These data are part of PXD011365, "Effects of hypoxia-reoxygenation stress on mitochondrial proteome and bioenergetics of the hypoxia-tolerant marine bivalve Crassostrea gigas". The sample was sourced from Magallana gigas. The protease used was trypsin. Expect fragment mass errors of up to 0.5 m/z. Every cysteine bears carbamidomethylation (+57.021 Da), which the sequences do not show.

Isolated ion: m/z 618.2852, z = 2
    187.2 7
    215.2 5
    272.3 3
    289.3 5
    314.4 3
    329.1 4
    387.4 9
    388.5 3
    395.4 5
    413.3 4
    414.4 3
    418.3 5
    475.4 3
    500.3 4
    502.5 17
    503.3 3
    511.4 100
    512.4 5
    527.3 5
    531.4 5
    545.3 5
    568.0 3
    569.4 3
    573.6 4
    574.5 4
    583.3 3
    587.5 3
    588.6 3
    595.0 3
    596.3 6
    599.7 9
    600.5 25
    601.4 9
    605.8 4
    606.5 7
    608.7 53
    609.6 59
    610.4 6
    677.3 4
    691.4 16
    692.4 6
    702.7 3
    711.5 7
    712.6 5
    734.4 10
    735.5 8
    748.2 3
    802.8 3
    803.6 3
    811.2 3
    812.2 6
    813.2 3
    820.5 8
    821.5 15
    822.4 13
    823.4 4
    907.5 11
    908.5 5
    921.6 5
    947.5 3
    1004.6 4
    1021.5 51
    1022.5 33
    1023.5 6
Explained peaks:
- 289.3: y2 +NR
- 418.3: y3 +E
- 531.4: y4 +L
- 691.4: y5 +C
- 820.5: y6 +E
- 907.5: y7 +S
- 1021.5: y8 +N
- 511.4: y8++
- 215.2: b2 +TI
- 329.1: b3 +N
- 545.3: b5 +SE
- 947.5: b8 +CLE
- 1004.6: y8-NH3
- 502.5: y8-H2O++
- 527.3: b5-H2O
- 187.2: a2
- 609.6: p-H2O++
- 692.4: y5 M+1
- 908.5: y7 M+1
- 1022.5: y8 M+1
Peptide call: TINSECLENR
Confidence: 99%
PTMs: only the fixed ones
Calculated monoisotopic mass: 1234.5612 Da
Precursor mass error: -4.3 ppm
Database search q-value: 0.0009